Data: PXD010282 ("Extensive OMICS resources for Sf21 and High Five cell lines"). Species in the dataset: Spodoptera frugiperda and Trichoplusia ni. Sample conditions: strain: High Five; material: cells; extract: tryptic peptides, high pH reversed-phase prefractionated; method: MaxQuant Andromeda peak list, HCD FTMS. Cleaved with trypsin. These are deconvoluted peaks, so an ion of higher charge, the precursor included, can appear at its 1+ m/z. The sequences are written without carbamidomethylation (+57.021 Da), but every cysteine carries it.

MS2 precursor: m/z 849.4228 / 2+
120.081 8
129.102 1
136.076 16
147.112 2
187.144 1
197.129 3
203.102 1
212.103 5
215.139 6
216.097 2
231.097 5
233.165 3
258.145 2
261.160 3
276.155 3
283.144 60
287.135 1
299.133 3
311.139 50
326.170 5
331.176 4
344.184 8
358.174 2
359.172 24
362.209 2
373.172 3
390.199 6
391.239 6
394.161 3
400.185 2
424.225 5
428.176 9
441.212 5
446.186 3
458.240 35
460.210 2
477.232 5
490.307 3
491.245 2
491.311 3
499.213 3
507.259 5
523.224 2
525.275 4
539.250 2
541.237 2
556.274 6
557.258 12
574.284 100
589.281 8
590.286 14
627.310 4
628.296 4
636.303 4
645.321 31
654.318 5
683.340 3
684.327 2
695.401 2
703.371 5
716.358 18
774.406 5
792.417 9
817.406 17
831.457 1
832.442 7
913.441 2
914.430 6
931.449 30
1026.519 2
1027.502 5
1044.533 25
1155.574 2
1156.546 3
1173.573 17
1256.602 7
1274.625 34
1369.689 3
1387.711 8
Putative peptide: YFITELNTAAPSNEK [99%]
PTMs: none; Formula: C76H116N18O26; Theoretical neutral mass: 1696.8308 Da; Precursor mass error: +0.1 ppm; Share of listed intensity explained: 78%; Organism: Trichoplusia ni; Measured neutral mass: 1696.831 Da; Residues whose order the peaks leave open: Y1-F2
Peak labels: immonium F 120.08, y1-18 129.10, immonium Y 136.08, y1 147.11, IT-28 internal 187.14, IT-18 internal 197.13, TE-28 internal 203.10, IT internal 215.14, NT internal 216.10, TE internal 231.10, FI-28 internal 233.17, y2-18 258.15, FI internal 261.16, y2 276.16, a2 283.14, NTA internal 287.14, PSN internal 299.13, b2 311.14, ITE-18 internal 326.17, ITE internal 344.18, NTAA internal 358.17, FIT internal 362.21, y3-17 373.17, y3 390.20, b3 424.23, PSNE internal 428.18, y4-17 460.21, y4 477.23, b4-18 507.26, b4 525.28, y5-18 556.27, y5-17 557.26, y5 574.28, y6-18 627.31, y6-17 628.30, b5-18 636.30, y6 645.32, b5 654.32, y7 716.36, y8 817.41, y9-18 913.44, y9-17 914.43, y9 931.45, y10-18 1026.52, y10-17 1027.50, y10 1044.53, y11-18 1155.57, y11-17 1156.55, y11 1173.57, y12-18 1256.60, y12 1274.63, y13-18 1369.69, y13 1387.71